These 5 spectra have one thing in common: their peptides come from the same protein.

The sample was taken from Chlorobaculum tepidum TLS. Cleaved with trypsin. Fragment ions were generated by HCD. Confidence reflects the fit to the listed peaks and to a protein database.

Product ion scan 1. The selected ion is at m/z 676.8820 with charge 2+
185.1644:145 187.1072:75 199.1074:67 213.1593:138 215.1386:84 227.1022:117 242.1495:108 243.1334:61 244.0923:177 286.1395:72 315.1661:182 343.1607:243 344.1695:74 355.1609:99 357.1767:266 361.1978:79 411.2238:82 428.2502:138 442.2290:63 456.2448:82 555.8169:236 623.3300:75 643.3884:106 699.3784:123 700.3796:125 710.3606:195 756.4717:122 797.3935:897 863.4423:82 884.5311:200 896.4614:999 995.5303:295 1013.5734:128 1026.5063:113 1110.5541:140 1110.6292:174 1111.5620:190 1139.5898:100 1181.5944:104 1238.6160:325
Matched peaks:
- a2, 215.1386
- b2, 243.1334
- y9^2, 555.8169
- y5, 643.3884
- y6, 756.4717
- y7, 884.5311
- y8, 1013.5734
- y9, 1110.6292
Candidate: IEPEQLNQLLR (99%)

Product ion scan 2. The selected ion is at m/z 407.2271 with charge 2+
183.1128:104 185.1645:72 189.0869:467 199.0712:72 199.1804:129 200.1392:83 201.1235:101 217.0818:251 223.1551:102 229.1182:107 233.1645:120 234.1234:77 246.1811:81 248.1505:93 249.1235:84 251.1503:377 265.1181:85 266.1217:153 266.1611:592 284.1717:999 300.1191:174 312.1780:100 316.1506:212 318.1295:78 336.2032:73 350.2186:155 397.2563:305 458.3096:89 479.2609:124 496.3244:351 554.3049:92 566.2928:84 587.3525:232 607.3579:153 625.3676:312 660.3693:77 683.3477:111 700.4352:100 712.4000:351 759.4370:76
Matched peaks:
- b2, 189.0869
- internal SE-H2O, 199.0712
- internal EV-CO, 201.1235
- internal SE, 217.0818
- internal IH-CO, 223.1551
- internal EV, 229.1182
- internal IH, 251.1503
- y2-H2O, 266.1611
- y2, 284.1717
- b3-H2O, 300.1191
- internal SEV, 316.1506
- b3, 318.1295
- internal VIH, 350.2186
- y3, 397.2563
- internal EVIH, 479.2609
- y4, 496.3244
- y5-H2O, 607.3579
- y5, 625.3676
- y6, 712.4000
Candidate: TSEVIHK (99%)

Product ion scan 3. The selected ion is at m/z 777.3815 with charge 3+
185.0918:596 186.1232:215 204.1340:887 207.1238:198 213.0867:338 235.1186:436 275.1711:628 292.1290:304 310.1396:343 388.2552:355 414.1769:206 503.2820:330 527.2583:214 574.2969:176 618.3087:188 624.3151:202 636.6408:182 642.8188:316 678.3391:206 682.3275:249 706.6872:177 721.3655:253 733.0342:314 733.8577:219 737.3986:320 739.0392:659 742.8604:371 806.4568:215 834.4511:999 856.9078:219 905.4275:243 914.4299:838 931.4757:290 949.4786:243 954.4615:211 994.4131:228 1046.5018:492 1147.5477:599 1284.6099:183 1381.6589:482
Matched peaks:
- a2, 185.0918
- y2-H2O, 186.1232
- y2, 204.1340
- internal PH-CO, 207.1238
- b2, 213.0867
- internal PH, 235.1186
- y3, 275.1711
- b3-H2O, 292.1290
- b3, 310.1396
- y4, 388.2552
- internal HEF, 414.1769
- y5, 503.2820
- internal LHEF, 527.2583
- internal PPLHE, 574.2969
- y6, 618.3087
- internal PLHEF, 624.3151
- b11^2, 642.8188
- y13-H2O^2, 682.3275
- y19^3, 706.6872
- internal PPLHEF, 721.3655
- internal PLHEFL, 737.3986
- y20^3, 739.0392
- b16-H2O^2, 905.4275
- b16^2, 914.4299
- y9, 931.4757
- b8, 949.4786
- y17^2, 954.4615
- y10, 1046.5018
- y11, 1147.5477
- y12, 1284.6099
- y13, 1381.6589
Candidate: DPPLHEFLPHTDAEIDDLAGK (99%)

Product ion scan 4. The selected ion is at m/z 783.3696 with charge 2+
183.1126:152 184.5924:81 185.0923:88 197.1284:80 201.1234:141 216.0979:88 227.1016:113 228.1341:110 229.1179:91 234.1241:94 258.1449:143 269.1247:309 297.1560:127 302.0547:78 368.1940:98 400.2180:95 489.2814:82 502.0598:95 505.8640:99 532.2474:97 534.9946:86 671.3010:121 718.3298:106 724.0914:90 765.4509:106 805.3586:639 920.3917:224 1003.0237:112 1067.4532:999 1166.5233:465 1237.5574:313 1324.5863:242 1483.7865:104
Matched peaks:
- internal IS-H2O, 183.1126
- internal IS, 201.1234
- internal SAV, 258.1449
- b5, 400.2180
- y4, 532.2474
- y5, 718.3298
- y6, 805.3586
- y7, 920.3917
- y8, 1067.4532
- y9, 1166.5233
- y10, 1237.5574
- y11, 1324.5863
Candidate: GAISAVFN[Deamidated]SWNNER (99%)

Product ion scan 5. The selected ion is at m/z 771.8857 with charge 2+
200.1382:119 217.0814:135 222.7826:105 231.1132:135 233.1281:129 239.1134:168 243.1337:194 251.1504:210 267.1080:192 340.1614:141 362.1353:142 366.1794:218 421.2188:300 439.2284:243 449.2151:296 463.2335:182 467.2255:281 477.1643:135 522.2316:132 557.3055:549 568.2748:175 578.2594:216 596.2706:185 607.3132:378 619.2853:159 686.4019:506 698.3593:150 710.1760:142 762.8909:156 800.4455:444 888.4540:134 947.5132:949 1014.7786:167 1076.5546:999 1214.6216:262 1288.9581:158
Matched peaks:
- b2, 217.0814
- internal HE-CO, 239.1134
- internal LH, 251.1504
- internal HE, 267.1080
- a4, 439.2284
- b4-H2O, 449.2151
- b4, 467.2255
- a5, 568.2748
- b5-H2O, 578.2594
- b5, 596.2706
- y10^2, 607.3132
- b11-H2O^2, 619.2853
- y6, 686.4019
- y12-H2O^2, 698.3593
- prec-H2O^2, 762.8909
- y7, 800.4455
- y8, 947.5132
- y9, 1076.5546
Candidate: ESLHEFNPMLGLR (90%)

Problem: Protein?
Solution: Pyruvate, phosphate dikinase (ppd, Q8KBV0).

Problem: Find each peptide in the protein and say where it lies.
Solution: GAISAVFNSWNNER (228-241), IEPEQLNQLLR (390-400), DPPLHEFLPHTDAEIDDLAGK (664-684), ESLHEFNPMLGLR (697-709), TSEVIHK (760-766).

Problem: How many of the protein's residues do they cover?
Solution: Of 915 residues, they cover 66 (7%).